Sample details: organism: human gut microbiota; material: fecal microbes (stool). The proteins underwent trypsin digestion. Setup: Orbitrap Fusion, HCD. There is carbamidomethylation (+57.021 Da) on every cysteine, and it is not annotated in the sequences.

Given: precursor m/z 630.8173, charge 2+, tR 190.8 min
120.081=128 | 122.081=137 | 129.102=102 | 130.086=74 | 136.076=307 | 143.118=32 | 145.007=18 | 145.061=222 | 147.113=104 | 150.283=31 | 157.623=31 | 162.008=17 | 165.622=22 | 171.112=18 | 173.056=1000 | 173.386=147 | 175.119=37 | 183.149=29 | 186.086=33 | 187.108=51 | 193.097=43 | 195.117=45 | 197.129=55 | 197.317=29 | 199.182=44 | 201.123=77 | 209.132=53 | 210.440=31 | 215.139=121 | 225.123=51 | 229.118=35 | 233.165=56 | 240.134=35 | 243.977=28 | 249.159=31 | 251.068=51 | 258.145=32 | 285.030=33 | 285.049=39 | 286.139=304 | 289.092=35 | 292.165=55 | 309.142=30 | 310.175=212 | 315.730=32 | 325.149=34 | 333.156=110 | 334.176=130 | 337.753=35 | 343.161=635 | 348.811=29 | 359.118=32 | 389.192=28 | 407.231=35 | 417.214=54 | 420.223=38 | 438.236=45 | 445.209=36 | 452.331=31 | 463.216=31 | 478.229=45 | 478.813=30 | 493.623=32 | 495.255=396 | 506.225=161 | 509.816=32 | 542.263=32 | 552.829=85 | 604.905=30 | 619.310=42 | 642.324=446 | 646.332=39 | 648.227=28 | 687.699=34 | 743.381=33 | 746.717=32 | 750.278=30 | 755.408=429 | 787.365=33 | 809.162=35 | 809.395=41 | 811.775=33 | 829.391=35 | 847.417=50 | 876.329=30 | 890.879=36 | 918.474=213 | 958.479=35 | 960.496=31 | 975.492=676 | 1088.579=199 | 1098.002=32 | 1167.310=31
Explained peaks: y_1 +K = 147.11, y_2 +Y = 310.18, y_3 +Q = 438.24, y_4 +G = 495.26, y_5 +F = 642.32, y_6 +L = 755.41, y_7 +Y = 918.47, y_8 +G = 975.49, y_9 +I = 1088.58, b_1 +[Carbamyl]-E = 173.06, b_2 +I = 286.14, b_3 +G = 343.16, b_4 +Y = 506.23, b_5 +L = 619.31, y_1-H2O = 129.10, y_1-NH3 = 130.09, y_2-H2O = 292.17, y_3-H2O = 420.22, y_4-NH3 = 478.23, b_3-H2O = 325.15, a_1 = 145.06, a_2 = 258.15, internal IG-CO = 143.12, internal IG = 171.11, internal GQ = 186.09, internal FGQ = 333.16, internal IGY = 334.18, immonium F = 120.08, immonium Y = 136.08
Peptide: [Carbamyl]-EIGYLFGQYK [very likely, 90%]
Share of listed intensity explained: 70% | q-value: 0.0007